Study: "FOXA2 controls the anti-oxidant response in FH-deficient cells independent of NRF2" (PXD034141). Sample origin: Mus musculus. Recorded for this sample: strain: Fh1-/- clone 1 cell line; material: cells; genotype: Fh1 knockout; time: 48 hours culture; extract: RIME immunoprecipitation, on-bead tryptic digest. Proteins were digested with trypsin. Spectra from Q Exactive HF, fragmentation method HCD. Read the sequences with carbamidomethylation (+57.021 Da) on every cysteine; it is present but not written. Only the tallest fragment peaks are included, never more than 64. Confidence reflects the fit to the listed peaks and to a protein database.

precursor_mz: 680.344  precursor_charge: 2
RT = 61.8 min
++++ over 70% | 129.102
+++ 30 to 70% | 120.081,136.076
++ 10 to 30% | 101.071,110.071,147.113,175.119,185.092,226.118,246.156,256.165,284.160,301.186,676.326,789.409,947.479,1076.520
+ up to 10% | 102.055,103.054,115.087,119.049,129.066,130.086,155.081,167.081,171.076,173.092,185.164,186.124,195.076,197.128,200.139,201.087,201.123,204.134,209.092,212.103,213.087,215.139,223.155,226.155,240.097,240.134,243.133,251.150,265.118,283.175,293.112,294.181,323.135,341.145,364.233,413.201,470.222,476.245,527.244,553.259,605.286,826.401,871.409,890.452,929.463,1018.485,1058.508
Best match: [Formyl]-AALEGTLAETEAR
How sure: 85%
Explained intensity: 28% | Cleavages seen: 10 of 12 | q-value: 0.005 | Neutral mass: 1358.673 Da
Ion assignments:
* 175.119 = y1
* 246.156 = y2
* 476.245 = y4
* 605.286 = y5
* 676.326 = y6
* 789.409 = y7
* 890.452 = y8
* 947.479 = y9
* 1076.520 = y10
* 171.076 = b2
* 284.160 = b3
* 413.201 = b4
* 470.222 = b5
* 929.463 = y9-H2O
* 1058.508 = y10-H2O
* 553.259 = b6-H2O
* 256.165 = a3
* 102.055 = immonium E